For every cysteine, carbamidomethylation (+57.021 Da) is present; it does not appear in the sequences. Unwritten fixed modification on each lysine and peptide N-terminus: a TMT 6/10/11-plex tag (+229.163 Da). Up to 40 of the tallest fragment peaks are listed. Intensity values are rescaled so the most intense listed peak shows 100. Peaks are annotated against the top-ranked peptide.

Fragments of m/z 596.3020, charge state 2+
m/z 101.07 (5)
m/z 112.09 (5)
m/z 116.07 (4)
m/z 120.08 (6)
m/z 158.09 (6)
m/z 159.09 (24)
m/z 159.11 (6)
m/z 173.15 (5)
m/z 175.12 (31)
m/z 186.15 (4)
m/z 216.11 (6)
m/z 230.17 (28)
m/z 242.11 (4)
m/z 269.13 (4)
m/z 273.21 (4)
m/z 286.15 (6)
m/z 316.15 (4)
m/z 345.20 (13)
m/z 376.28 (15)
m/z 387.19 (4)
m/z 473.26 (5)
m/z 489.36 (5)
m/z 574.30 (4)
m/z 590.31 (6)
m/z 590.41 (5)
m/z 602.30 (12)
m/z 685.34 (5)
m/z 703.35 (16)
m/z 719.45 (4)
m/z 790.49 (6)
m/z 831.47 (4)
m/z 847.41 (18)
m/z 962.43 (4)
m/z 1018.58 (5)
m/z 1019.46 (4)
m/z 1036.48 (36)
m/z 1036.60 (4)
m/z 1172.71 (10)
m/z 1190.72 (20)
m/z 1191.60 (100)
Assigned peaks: 175.12: y1 | 590.31: y4 | 847.41: y7 | 345.20: b1 | 473.26: b3 | 602.30: b4 | 703.35: b5 | 158.09: y1-NH3 | 286.15: y2-NH3 | 685.34: b5-H2O | 1191.60: parent | 101.07: imm(Q) | 112.09: imm(R-NH3) | 159.09: imm(W) | 230.17: whole tag
Leading candidate: DAGETWQR (confidence 99%)
Mods: only the fixed ones; Calculated monoisotopic mass: 1190.5883 Da; Error: +1.0 ppm; Matched intensity: 62%; Bond coverage: 5 of 7; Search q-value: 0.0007; Protein's organism: Cupriavidus necator; Precursor neutral mass: 1190.589 Da; Residues the ladder does not order: A2-G3, W6-Q7

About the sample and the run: The sample was prepared from Cupriavidus necator H16. Sample details: strain: H16; material: cells. Enzymatic digestion was performed using trypsin. The spectra were recorded on Q Exactive. The peak lists were processed by MaxQuant, which moves fragments of known charge to their 1+ m/z.